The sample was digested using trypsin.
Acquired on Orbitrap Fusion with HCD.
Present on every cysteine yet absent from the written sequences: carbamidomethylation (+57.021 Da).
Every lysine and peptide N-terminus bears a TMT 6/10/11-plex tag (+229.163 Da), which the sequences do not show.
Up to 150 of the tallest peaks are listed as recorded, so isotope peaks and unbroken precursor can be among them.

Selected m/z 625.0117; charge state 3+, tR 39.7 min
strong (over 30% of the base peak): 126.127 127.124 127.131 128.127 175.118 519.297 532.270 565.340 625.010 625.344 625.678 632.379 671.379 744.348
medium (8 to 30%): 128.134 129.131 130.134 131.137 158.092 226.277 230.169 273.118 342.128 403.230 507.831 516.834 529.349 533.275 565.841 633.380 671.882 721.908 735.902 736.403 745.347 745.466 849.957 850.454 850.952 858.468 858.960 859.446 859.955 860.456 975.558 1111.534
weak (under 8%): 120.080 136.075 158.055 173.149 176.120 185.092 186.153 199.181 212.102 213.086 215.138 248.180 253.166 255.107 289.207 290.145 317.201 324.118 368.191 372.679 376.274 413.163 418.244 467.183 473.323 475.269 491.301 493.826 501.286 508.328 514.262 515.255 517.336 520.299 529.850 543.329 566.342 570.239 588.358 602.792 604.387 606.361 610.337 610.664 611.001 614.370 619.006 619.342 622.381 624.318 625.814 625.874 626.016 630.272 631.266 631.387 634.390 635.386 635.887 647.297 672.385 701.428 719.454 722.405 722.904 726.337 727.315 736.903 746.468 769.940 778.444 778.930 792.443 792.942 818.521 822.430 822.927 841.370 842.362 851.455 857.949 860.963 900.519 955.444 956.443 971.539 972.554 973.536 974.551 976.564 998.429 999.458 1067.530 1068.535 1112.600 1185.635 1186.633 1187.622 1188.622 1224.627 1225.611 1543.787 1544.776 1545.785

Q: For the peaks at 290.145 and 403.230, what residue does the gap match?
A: Between the peaks lies a gap of 113.085, matching leucine or isoleucine (L/I), for which the residue mass is 113.084.

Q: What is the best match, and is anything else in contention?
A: STTIIIRDPDELDR
Conf.: almost certain

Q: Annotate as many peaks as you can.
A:
m/z 175.118: y1
m/z 290.145: y2
m/z 403.230: y3
m/z 532.270: y4
m/z 647.297: y5
m/z 744.348: y6
m/z 372.679: y6++
m/z 317.201: b1
m/z 418.244: b2
m/z 519.297: b3
m/z 632.379: b4
m/z 745.466: b5
m/z 507.831: b7++
m/z 565.340: b8++
m/z 671.379: b10++
m/z 735.902: b11++
m/z 792.443: b12++
m/z 849.957: b13++
m/z 158.092: y1-NH3
m/z 273.118: y2-NH3
m/z 514.262: y4-H2O
m/z 630.272: y5-NH3
m/z 726.337: y6-H2O
m/z 841.370: y7-H2O
m/z 1111.534: y9-NH3
m/z 1224.627: y10-NH3
m/z 501.286: b3-H2O
m/z 614.370: b4-H2O
m/z 289.207: a1
m/z 491.301: a3
m/z 604.387: a4
m/z 619.006: p-H2O+++
m/z 625.010: p+++
m/z 185.092: int DP-CO
m/z 213.086: int DP
m/z 215.138: int TI
m/z 324.118: int PDE-H2O
m/z 342.128: int PDE
m/z 570.239: int PDELD
m/z 230.169: cleaved tag
m/z 126.127: reporter
m/z 127.124: reporter
m/z 127.131: reporter
m/z 128.127: reporter
m/z 128.134: reporter
m/z 129.131: reporter
m/z 130.134: reporter
m/z 131.137: reporter
m/z 176.120: y1 iso1
m/z 508.328: b7++ iso1
m/z 520.299: b3 iso1
m/z 533.275: y4 iso1
m/z 565.841: b8++ iso1
m/z 566.342: b8++ iso2
m/z 619.342: p-H2O+++ iso1
m/z 625.344: p+++ iso1
m/z 625.678: p+++ iso2
m/z 626.016: p+++ iso3
m/z 633.380: b4 iso1
m/z 671.882: b10++ iso1
m/z 672.385: b10++ iso2
m/z 736.403: b11++ iso1
m/z 736.903: b11++ iso2
m/z 745.347: y6 iso1
m/z 746.468: b5 iso1
m/z 792.942: b12++ iso1
m/z 850.454: b13++ iso1
m/z 850.952: b13++ iso2
m/z 851.455: b13++ iso3

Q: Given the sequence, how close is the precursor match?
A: Using the theoretical m/z of 625.0125, one obtains an error of -1.2 ppm.

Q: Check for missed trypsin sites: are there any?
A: Yes, 1; the enzyme did not cut after R7.